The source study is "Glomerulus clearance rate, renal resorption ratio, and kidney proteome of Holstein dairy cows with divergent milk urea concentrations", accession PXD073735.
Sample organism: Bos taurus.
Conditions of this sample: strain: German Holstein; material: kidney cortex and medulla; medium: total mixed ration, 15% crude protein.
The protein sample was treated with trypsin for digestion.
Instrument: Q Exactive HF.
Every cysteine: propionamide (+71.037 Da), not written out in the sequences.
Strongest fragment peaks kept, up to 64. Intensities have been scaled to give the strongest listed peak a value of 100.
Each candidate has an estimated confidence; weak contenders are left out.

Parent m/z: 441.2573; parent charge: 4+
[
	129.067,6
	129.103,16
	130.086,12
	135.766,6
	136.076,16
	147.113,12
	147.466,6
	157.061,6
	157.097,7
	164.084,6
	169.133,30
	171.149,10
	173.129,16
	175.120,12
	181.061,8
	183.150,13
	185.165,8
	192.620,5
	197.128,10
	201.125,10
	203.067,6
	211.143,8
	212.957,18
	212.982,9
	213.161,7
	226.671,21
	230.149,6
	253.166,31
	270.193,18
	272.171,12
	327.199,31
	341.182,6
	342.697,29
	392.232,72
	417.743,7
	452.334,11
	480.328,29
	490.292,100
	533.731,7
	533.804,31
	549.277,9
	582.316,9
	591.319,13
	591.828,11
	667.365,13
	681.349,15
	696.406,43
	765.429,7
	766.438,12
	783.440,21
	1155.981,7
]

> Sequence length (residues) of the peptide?
16 residues.

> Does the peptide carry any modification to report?
No, nothing to report.

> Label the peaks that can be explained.
y1 at 175.120; y2 at 272.171; y6^2 at 342.697; y7^2 at 392.232; y9^3 at 327.199; y10^2 at 533.804; y11^2 at 591.319; b2 at 270.193; b4 at 480.328; b6 at 696.406; b7 at 783.440; b9^2 at 490.292; y6-NH3 at 667.365; y7-NH3 at 766.438; y11-H2O^2 at 582.316; b2-NH3 at 253.166; b7-H2O at 765.429; a4 at 452.334; internal-GA at 129.067; internal-VG-CO at 129.103; internal-VG at 157.097; internal-PV-CO at 169.133; internal-PI-CO at 183.150; internal-PV at 197.128; internal-DS at 203.067; internal-PI at 211.143

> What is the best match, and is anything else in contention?
LRPITDSPVVGAQRPR - firm

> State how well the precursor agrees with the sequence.
The error is -0.5 ppm, given a calculated m/z of 441.2575.

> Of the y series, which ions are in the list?
y1, y2, y6, y7, y9, y10 and y11.

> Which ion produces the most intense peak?
The peak at m/z 490.292 comes from b9^2, that is, the first 9 residues (LRPITDSPV), charge 2+.

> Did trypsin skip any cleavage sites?
No missed cleavages.